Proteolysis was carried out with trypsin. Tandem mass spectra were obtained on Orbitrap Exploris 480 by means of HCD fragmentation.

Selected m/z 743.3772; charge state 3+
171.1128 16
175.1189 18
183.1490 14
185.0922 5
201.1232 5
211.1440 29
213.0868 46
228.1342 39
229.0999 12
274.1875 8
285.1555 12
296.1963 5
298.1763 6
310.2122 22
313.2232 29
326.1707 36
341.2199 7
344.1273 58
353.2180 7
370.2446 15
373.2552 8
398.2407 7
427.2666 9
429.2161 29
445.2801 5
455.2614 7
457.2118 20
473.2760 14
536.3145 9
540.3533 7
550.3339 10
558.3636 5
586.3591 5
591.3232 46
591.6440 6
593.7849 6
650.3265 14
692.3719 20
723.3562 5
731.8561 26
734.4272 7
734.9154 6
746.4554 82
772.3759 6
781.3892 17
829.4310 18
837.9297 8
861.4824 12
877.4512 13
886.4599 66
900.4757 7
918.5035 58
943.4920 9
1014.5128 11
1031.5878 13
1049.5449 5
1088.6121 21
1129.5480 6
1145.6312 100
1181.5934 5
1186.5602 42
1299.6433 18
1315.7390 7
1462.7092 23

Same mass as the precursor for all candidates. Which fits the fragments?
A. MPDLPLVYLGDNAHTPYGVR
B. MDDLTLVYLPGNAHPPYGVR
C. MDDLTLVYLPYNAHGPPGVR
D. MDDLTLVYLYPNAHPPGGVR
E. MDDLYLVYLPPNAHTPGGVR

(A)
b and y ions matched: 20 for A, 3 for B, 2 for C, 2 for D and 2 for E.

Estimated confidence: confident, 99%
What each peak is: 175.1189 = y1 | 229.0999 = b2 | 274.1875 = y2 | 310.2122 = PLV internal | 326.1707 = PDL internal | 344.1273 = b3 | 429.2161 = a4 | 457.2118 = b4 | 473.2760 = PLVY internal | 586.3591 = PLVYL internal | 591.3232 = y5 | 593.7849 = y11(2+) | 650.3265 = y12(2+) | 692.3719 = y6 | 731.8561 = y13(2+) | 781.3892 = y14(2+) | 829.4310 = y7 | 837.9297 = y15(2+) | 877.4512 = y16-H2O(2+) | 886.4599 = y16(2+) | 900.4757 = y8 | 1014.5128 = y9 | 1129.5480 = y10 | 1186.5602 = y11 | 1299.6433 = y12 | 1462.7092 = y13
Probable co-eluting peptide: GLGIGGLGDPLYVVR, charge 2, m/z 743.42; its peaks: 171.1128 = b2 | 228.1342 = b3 | 341.2199 = b4 | 373.2552 = y3 | 398.2407 = b5 | 455.2614 = b6 | 746.4554 = y6 | 861.4824 = y7 | 918.5035 = y8 | 1031.5878 = y9 | 1088.6121 = y10 | 1145.6312 = y11 | 1315.7390 = y13